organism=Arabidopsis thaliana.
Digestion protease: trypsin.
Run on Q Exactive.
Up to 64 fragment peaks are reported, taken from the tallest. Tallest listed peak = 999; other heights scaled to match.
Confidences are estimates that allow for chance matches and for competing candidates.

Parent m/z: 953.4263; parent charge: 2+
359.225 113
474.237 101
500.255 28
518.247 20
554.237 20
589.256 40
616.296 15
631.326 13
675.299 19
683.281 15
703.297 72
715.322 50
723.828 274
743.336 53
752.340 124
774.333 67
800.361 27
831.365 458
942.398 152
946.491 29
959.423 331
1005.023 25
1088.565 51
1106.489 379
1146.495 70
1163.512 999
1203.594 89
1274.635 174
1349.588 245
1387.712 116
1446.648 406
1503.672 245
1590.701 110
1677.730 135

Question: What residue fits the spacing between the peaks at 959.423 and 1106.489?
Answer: The two peaks differ by 147.066; this matches phenylalanine (F), residue mass 147.068.

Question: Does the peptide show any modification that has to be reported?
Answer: Negative.

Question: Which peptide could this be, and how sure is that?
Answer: {"VESSGPWGFQGANDDSPR": "near certain, 99%"}

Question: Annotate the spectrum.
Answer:
474.24  y(4)
589.26  y(5)
675.30  y(12)²⁺
703.30  y(6)
715.32  y(13)-NH3²⁺
723.83  y(13)²⁺
743.34  b(7)
752.34  y(14)²⁺
774.33  y(7)
800.36  b(8)
831.37  y(8)
942.40  y(9)-NH3
959.42  y(9)
1106.49  y(10)
1146.50  y(11)-NH3
1163.51  y(11)
1349.59  y(12)
1446.65  y(13)
1503.67  y(14)
1590.70  y(15)
1677.73  y(16)

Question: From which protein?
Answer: Pheophorbide a oxygenase, chloroplastic (PAO, Q9FYC2), residues 274 to 291; number of other genes with the same peptide: 3.

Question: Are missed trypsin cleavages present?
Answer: None were missed.

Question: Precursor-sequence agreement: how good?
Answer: The mass error is +4.8 ppm, as the calculated m/z is 953.4217.

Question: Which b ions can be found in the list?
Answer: b7 and b8.